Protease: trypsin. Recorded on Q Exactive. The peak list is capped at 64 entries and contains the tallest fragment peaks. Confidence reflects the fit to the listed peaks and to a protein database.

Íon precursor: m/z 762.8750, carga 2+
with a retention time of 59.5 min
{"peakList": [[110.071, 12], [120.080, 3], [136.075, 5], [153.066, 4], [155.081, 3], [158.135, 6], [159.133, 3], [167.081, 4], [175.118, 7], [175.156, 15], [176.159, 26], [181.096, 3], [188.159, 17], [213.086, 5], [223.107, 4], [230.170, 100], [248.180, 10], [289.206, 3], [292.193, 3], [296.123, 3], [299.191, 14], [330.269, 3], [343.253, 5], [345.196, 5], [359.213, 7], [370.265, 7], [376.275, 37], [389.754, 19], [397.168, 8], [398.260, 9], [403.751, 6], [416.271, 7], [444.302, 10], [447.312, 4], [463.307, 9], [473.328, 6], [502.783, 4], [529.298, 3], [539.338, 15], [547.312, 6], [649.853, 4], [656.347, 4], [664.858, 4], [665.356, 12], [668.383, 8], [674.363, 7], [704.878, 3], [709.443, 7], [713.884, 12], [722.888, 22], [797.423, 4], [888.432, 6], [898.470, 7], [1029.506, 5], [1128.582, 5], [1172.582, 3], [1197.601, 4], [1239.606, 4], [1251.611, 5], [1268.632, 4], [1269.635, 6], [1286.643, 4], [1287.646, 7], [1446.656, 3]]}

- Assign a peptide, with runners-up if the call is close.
  [+229.1629]-S[+79.9663]VMTEEYK[+229.1629], very high

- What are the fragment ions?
  376.275 = y1; 539.338 = y2; 668.383 = y3; 797.423 = y4; 898.470 = y5; 1029.506 = y6; 1128.582 = y7; 397.168 = b1; 398.260 = b2-H3PO4; 529.298 = b3-H3PO4; 888.432 = b6-H3PO4; 713.884 = parent-H3PO4^2; 136.075 = Imm-Y; 230.170 = intact tag

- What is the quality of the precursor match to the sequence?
  The deviation from the calculated m/z of 762.8747 is +0.4 ppm.

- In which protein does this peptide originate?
  Far upstream element-binding protein 1 (FUBP1, Q96AE4), residues 99 to 106.

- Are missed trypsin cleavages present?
  There are none.

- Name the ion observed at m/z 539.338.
  The peak at m/z 539.338 belongs to y2, i.e. the last 2 residues (YK), charge 1+.